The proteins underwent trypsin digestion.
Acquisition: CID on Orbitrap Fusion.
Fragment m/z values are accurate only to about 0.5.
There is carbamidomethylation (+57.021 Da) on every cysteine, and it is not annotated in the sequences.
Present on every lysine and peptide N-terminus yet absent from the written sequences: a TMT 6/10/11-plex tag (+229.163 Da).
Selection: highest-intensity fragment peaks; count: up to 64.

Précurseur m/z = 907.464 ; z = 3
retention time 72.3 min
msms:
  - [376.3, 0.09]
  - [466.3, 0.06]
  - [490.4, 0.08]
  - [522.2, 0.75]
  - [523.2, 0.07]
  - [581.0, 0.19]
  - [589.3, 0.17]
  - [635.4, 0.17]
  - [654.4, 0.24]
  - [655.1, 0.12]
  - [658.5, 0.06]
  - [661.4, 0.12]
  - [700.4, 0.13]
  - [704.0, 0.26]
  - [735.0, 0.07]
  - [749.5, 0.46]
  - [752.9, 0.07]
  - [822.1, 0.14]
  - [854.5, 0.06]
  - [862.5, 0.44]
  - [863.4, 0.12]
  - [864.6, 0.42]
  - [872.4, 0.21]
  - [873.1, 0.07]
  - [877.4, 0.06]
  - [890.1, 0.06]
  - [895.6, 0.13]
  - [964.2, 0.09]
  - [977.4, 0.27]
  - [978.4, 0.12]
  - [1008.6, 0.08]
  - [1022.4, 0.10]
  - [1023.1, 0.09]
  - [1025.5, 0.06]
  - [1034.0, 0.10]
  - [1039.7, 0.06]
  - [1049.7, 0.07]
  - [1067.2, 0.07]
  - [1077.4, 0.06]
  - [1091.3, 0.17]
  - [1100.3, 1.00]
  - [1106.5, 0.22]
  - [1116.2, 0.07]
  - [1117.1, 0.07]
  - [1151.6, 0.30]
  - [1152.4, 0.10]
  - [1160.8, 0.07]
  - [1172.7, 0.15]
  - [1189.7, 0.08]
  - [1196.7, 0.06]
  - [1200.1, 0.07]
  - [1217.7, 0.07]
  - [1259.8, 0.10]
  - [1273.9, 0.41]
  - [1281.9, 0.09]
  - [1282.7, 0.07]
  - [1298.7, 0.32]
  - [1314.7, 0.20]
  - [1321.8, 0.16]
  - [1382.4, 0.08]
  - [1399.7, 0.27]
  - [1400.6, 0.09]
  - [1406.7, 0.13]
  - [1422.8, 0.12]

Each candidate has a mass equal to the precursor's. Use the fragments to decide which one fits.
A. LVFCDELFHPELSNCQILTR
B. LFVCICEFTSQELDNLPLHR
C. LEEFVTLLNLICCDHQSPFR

B: LFVCICEFTSQELDNLPLHR.

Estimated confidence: confident, 99%
Explained peaks: b2 (490.4); y4 (522.2); y4 M+1 (523.2); b3 (589.3); y5 (635.4); y11++ (661.4); b10-H2O++ (735.0); y6 or b4 (749.5); b5 (862.5); b5 M+1 (863.4); y7 (864.6); b12++ (872.4); y8 or b14-H2O++ (977.4); b6 (1022.4); b16-H2O++ (1091.3); b16++ (1100.3); y9 (1106.5); y18++ (1116.2); b7 (1151.6); b7 M+1 (1152.4); y19++ (1189.7); y10-NH3 (1217.7); b19++ (1273.9); b8 (1298.7); y11 (1321.8); b9 (1399.7); b9 M+1 (1400.6); y12 (1422.8)